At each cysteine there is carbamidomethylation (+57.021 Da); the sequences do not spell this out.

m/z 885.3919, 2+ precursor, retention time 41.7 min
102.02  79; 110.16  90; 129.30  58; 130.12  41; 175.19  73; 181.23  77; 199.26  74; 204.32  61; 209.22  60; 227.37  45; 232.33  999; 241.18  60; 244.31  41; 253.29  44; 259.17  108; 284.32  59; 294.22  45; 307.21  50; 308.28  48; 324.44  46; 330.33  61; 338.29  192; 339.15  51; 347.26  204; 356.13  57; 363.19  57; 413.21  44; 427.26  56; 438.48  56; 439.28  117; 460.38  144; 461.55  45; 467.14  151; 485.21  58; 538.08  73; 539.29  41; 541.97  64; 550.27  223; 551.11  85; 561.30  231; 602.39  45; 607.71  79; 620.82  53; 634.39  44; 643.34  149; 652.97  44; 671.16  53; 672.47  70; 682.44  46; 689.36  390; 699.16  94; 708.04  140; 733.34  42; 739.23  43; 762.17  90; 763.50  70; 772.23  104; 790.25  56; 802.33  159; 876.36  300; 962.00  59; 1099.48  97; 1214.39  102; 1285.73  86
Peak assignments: 175.19 -> y1 +R | 232.33 -> y2 +G | 347.26 -> y3 +D | 460.38 -> y4 +L | 561.30 -> y5 +T | 689.36 -> y6 +Q | 802.33 -> y7 +I | 1099.48 -> y9 +HC | 550.27 -> y9++ | 1214.39 -> y10 +D | 1285.73 -> y11 +A | 708.04 -> y12++ +E | 772.23 -> y13++ +E | 356.13 -> b3 +EPE | 485.21 -> b4 +E | 671.16 -> b6 +AD | 672.47 -> y6-NH3 | 209.22 -> b2-H2O | 338.29 -> b3-H2O | 467.14 -> b4-H2O | 538.08 -> b5-H2O | 790.25 -> b7-H2O | 102.02 -> a1 | 199.26 -> a2 | 643.34 -> a6 or y11++ | 876.36 -> precursor-H2O++ | 110.16 -> H immonium | 461.55 -> y4 isotope
Suggested sequence: EPEEADHCIQTLDGR
Confidence: 99%
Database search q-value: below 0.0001; Taxon: Mus musculus

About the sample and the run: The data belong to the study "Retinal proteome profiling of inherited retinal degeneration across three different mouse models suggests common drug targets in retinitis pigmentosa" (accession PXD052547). Species sampled: Mus musculus. The sample: material: retina; genotype: RhoP23H/WT heterozygous; health: retinitis pigmentosa model (autosomal dominant). The digesting enzyme was trypsin. How were the spectra acquired? On Orbitrap Fusion Lumos, using HCD. Fragment masses are of low resolution, good to about 0.5 m/z.